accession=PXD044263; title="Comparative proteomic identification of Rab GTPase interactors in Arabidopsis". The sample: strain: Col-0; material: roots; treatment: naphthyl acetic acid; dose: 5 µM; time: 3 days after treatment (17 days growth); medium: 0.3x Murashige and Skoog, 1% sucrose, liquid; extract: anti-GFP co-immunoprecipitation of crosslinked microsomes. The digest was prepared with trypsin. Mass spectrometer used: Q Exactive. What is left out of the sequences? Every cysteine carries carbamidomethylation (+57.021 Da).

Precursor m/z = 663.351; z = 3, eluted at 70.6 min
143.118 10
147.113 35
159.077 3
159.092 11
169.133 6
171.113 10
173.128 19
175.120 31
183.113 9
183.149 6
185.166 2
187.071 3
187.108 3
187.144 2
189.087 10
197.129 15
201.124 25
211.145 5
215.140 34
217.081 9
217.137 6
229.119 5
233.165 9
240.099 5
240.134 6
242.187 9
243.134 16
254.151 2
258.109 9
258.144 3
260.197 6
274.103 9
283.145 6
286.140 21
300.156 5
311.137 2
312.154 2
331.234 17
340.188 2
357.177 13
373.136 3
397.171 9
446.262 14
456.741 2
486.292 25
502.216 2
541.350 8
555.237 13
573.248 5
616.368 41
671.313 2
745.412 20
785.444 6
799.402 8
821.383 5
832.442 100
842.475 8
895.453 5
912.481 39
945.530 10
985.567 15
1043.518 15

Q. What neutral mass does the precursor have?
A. Take the m/z, subtract 1.00728, multiply what remains by 3, and you get 1987.031 Da.

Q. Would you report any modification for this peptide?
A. None.

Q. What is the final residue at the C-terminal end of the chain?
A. Lysine, written K.

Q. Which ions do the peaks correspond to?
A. y1 = 147.113; y2 = 260.197; y3 = 331.234; y4 = 446.262; y6 = 616.368; y7 = 745.412; y8 = 832.442; y9 = 945.530; b2 = 242.187; b8 = 912.481; b8(2+) = 456.741; b9 = 1043.518; b8-NH3 = 895.453; GL-CO internal = 143.118; EG-CO internal = 159.077; GL internal = 171.113; IS-CO internal = 173.128; IS-H2O internal = 183.113; EG internal = 187.071; SE-CO internal = 189.087; IS internal = 201.124; SE internal = 217.081; LD internal = 229.119; QE-H2O internal = 240.099; QE internal = 258.109; SEG internal = 274.103; GLD internal = 286.140; EGL internal = 300.156; GLDA internal = 357.177

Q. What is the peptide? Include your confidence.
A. IKQEQGLDMISEGLDALK, secure

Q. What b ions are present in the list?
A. b2, b8 and b9.

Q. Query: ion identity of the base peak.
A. At m/z 832.442: y8, corresponding to the last 8 residues (SEGLDALK), charge 1+.

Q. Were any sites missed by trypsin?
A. Count: 1. Location: after K2.

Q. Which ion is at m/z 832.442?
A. That's y8 at m/z 832.442, in other words the last 8 residues (SEGLDALK), charge 1+.